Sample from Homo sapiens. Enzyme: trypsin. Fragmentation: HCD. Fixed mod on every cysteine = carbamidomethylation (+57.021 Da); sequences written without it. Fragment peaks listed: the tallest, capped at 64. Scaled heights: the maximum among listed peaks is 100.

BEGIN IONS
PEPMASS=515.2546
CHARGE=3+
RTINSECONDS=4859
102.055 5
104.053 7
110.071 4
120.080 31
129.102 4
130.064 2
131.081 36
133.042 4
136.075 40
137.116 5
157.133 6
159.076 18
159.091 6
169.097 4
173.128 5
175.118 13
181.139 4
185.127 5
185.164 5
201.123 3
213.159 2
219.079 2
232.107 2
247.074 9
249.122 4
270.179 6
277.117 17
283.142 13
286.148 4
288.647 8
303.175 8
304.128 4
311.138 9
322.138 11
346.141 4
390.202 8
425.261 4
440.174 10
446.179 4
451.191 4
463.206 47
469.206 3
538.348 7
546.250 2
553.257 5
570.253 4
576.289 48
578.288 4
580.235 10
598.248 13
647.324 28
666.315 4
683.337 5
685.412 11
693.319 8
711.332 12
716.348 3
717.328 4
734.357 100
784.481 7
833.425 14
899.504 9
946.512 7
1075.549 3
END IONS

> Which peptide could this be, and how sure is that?
#1 SAYFELVSALCQR, probability 0.99

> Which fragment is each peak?
175.118 -> y1 +R, 303.175 -> y2 +Q, 463.206 -> y3 +C, 232.107 -> y3++, 576.289 -> y4 +L, 288.647 -> y4++, 647.324 -> y5 +A, 734.357 -> y6 +S, 833.425 -> y7 +V, 946.512 -> y8 +L, 1075.549 -> y9 +E, 159.076 -> b2 +SA, 322.138 -> b3 +Y, 469.206 -> b4 +F, 598.248 -> b5 +E, 711.332 -> b6 +L, 286.148 -> y2-NH3, 446.179 -> y3-NH3, 716.348 -> y6-H2O, 717.328 -> y6-NH3, 304.128 -> b3-H2O, 451.191 -> b4-H2O, 580.235 -> b5-H2O, 693.319 -> b6-H2O, 131.081 -> a2, 570.253 -> a5, 683.337 -> a6, 157.133 -> int AL-CO, 185.127 -> int AL, 185.164 -> int LV-CO, 213.159 -> int LV, 249.122 -> int FE-CO, 277.117 -> int FE, 283.142 -> int YF-CO, 311.138 -> int YF, 390.202 -> int FEL, 102.055 -> E immonium, 120.080 -> F immonium, 133.042 -> C(cam) immonium, 136.075 -> Y immonium

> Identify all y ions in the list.
y1, y2, y3, y4, y5, y6, y7, y8 and y9.

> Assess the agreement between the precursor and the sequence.
The calculated m/z is 515.2573, so the error is -5.2 ppm.